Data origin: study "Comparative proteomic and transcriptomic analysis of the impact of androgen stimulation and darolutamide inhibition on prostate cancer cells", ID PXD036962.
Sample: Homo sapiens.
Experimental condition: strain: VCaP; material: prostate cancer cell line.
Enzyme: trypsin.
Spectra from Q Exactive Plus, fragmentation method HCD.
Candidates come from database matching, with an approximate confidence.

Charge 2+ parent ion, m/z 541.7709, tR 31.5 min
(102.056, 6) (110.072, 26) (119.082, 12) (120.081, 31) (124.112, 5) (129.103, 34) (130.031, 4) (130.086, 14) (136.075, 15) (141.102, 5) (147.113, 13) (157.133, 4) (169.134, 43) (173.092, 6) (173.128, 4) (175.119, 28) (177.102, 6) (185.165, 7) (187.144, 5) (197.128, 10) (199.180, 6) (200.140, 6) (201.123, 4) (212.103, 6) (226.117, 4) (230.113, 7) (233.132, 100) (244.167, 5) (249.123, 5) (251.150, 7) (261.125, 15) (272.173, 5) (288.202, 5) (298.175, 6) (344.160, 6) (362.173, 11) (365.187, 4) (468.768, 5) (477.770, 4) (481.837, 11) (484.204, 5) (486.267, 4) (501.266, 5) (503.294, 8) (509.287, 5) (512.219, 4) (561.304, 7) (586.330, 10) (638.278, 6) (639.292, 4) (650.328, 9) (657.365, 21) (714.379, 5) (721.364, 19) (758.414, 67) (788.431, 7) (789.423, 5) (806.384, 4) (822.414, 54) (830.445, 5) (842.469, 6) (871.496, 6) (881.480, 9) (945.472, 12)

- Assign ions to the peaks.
  a2 233.132; y7-64 758.414; y7 822.414; y1 175.119; y6-64 657.365; y6 721.364; b2 261.125; b3 362.173; b2-64 197.128; y5-64 586.330; y5 650.328; y4 503.294; y8-64 871.496; b3-18 344.160; b3-64 298.175; y2 288.202; y4-17 486.267

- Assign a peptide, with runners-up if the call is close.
  M(ox)ITAM(ox)NTIR (99%)

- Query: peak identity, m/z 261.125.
  Assignment for m/z 261.125: b2, i.e. the first 2 residues (MI), charge 1+.

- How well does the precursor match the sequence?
  We calculate m/z 541.7703, so the error is +1.1 ppm.

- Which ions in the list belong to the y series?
  y1, y2, y4, y5, y6 and y7.